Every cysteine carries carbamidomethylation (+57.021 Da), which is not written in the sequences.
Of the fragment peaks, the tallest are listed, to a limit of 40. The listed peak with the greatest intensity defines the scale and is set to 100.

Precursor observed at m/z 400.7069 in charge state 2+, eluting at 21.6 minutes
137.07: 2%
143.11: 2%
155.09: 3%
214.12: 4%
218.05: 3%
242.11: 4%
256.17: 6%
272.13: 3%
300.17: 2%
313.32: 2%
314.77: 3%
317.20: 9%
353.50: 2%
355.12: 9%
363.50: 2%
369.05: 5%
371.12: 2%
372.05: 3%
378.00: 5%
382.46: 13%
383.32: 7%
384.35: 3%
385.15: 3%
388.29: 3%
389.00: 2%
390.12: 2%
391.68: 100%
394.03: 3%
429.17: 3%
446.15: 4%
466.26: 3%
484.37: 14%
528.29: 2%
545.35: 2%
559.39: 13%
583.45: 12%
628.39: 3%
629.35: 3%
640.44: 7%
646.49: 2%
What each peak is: 155.09 [y1 +K(+8.01)], 256.17 [y2 +T], 355.12 [y3 +V], 484.37 [y4 +E], 583.45 [y5 +V], 640.44 [y6 +G], 218.05 [b2 +CG], 317.20 [b3 +V], 446.15 [b4 +E], 545.35 [b5 +V], 137.07 [y1-H2O], 466.26 [y4-H2O], 628.39 [b6-H2O], 391.68 [prec-H2O 2+]
Interpretation: CGVEVTK(+8.01)
How sure: very strong
Modifications: a heavy SILAC label on K7; Molecular formula: C26[13C]6H57N7[15N]2O12S; Calculated monoisotopic mass: 799.3989 Da; Precursor error: +0.4 ppm; Backbone bonds with an ion: 6 of 6; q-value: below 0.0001; Residues whose order the peaks leave open: none

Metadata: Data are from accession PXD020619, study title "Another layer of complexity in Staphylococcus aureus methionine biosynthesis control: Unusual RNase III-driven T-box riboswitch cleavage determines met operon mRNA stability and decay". The specimen is from Staphylococcus aureus subsp. aureus str. Newman. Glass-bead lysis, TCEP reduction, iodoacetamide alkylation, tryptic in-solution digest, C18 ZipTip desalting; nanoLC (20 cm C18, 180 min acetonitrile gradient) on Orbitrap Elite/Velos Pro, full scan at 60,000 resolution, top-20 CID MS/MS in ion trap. Proteolysis was carried out with trypsin. Fragmentation used: CID. MS2 resolution: low (0.5 m/z tolerance).